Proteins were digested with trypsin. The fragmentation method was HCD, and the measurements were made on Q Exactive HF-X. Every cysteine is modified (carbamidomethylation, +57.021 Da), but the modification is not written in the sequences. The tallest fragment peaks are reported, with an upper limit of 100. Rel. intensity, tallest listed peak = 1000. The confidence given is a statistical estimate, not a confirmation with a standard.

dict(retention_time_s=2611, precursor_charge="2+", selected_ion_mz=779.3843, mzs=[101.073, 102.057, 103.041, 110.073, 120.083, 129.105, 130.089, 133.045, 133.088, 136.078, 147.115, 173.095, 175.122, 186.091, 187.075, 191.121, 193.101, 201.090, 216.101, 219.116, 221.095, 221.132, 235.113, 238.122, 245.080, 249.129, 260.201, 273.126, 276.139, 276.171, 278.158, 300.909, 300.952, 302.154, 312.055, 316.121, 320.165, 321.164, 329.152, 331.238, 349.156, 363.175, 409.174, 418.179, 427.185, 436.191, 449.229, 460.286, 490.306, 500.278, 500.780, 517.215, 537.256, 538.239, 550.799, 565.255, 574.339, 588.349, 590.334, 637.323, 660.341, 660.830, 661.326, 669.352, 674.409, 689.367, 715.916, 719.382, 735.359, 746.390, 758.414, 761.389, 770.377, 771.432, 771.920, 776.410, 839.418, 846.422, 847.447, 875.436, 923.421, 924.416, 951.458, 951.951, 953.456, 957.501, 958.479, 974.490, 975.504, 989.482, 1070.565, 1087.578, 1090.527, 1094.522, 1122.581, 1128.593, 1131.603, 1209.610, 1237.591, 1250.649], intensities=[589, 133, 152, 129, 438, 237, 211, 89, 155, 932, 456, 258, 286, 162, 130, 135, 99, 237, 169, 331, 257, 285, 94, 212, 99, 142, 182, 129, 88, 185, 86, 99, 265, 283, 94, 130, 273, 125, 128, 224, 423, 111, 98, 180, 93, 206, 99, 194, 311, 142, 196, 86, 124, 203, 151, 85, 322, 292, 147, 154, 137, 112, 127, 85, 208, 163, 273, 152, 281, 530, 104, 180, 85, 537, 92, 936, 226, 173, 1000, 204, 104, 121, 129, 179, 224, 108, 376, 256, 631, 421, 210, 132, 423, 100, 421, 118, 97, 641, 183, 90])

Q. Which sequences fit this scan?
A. YGQSFQAGMGAEAIK
Assignment confidence: high
Not ruled out: n/a

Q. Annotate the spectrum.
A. 847.447 y9 | 776.410 y8 | 136.078 imm(Y) | 1209.610 y12 | 975.504 y10 | 101.073 imm(Q) | 147.115 y1 | 120.083 imm(F) | 349.156 b3 | 1122.581 y11 | 958.479 y10-NH3 | 588.349 y6 | 221.095 b2 | 129.105 y1-H2O | 331.238 y3 | 130.089 y1-NH3 | 436.191 b4 | 460.286 y4 | 260.201 y2 | 418.179 b4-H2O | 719.382 y7 | 660.341 y13-H2O 2+ | 102.057 imm(E) | 273.126 int(GQS) | 329.152 int(GAEA) | 661.326 y13-NH3 2+ iso1 | 321.164 a3 | 660.830 y13-NH3 2+ | 363.175 int(QSF) | 957.501 y10-H2O | 193.101 a2 | 770.377 precursor-H2O 2+ | 565.255 b5-H2O

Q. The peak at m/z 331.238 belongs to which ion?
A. The peak at m/z 331.238 is assigned to y3, which represents the last 3 residues (AIK), charge 1+.